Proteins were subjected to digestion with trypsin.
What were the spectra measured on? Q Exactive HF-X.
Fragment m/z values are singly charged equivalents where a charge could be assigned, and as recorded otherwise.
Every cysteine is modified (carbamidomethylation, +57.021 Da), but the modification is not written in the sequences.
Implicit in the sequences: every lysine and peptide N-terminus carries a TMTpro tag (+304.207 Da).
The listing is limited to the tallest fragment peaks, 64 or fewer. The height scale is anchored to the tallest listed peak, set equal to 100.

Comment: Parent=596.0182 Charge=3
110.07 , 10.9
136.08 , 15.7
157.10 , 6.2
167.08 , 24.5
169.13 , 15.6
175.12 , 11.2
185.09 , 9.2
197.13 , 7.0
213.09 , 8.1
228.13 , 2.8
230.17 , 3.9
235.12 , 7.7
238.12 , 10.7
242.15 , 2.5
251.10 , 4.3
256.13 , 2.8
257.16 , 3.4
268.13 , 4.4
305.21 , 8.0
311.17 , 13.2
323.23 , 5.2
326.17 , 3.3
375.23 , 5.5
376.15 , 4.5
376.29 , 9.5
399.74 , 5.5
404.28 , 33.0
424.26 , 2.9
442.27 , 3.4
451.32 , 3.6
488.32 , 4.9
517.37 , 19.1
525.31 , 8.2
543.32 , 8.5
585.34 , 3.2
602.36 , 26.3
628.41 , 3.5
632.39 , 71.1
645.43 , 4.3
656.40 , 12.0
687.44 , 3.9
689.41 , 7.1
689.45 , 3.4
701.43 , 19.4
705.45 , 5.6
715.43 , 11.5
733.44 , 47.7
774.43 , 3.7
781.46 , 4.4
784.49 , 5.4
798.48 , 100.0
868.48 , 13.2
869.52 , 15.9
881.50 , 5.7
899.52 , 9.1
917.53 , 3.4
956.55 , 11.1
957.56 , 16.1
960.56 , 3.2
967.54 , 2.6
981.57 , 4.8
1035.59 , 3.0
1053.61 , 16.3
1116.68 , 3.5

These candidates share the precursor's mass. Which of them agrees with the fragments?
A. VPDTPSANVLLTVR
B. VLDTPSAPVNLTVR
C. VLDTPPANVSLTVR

B, VLDTPSAPVNLTVR.

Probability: 99%
Peaks accounted for: 157.10 is internal PS-CO, 167.08 is internal PS-H2O, 169.13 is internal PV-CO, 175.12 is y1, 185.09 is internal PS, 197.13 is internal PV, 228.13 is internal NL, 238.12 is internal PSA-H2O, 256.13 is internal PSA, 257.16 is y2-NH3, 305.21 is cleaved tag, 311.17 is internal PVN, 375.23 is y3, 376.29 is a1, 399.74 is y7++, 404.28 is b1, 424.26 is internal PVNL, 488.32 is y4, 517.37 is b2, 585.34 is y5-NH3, 602.36 is y5, 632.39 is b3, 701.43 is y6, 705.45 is a4, 715.43 is b4-H2O, 733.44 is b4, 781.46 is y7-NH3, 798.48 is y7, 869.52 is y8, 899.52 is b6-H2O, 917.53 is b6, 956.55 is y9, 1035.59 is y10-H2O, 1053.61 is y10